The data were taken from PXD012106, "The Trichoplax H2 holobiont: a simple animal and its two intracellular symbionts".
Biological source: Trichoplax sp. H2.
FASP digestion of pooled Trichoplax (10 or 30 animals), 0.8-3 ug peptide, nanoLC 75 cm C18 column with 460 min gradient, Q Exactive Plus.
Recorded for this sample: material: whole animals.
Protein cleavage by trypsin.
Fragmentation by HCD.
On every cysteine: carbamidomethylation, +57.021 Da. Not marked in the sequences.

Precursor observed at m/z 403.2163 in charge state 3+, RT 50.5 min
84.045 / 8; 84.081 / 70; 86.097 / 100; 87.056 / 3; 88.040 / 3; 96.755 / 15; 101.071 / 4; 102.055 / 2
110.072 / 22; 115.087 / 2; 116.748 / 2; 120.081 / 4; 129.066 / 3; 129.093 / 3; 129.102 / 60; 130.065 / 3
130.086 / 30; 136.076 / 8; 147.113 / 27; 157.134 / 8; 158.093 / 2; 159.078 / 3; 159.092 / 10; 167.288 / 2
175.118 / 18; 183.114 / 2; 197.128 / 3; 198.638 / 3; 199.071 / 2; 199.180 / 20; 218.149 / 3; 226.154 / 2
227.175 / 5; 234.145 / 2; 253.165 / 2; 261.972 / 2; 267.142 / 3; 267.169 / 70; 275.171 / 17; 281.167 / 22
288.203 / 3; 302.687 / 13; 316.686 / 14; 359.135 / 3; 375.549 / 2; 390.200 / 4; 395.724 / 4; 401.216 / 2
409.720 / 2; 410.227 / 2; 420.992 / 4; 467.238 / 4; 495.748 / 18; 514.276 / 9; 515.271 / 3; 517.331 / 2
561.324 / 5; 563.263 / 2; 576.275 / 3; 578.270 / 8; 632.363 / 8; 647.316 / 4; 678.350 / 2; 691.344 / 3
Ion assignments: 147.113: y1, 218.149: y2, 275.171: y3, 390.200: y4, 576.275: y5, 647.316: y6, 561.324: b5, 281.167: b5²⁺, 632.363: b6, 316.686: b6²⁺, 409.720: b7²⁺, 467.238: b8²⁺, 495.748: b9²⁺, 129.102: y1-H2O, 130.086: y1-NH3, 253.165: b2-NH3, 401.216: b7-NH3²⁺, 101.071: int GA-CO, 129.066: int GA, 359.135: int WDG, 84.081: imm. K-NH3, 86.097: imm. L/I, 88.040: imm. D, 110.072: imm. H, 159.092: imm. W
Best candidate: LRGPHAWDGAK
Assignment confidence: near certain
Alternative assignments: -
PTMs: none
Share of listed intensity explained: 63%
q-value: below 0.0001
Protein: Flavin-containing monooxygenase (TRIADDRAFT_50681, B3S5B7)
Residues: 469-479
Precursor neutral mass: 1206.627 Da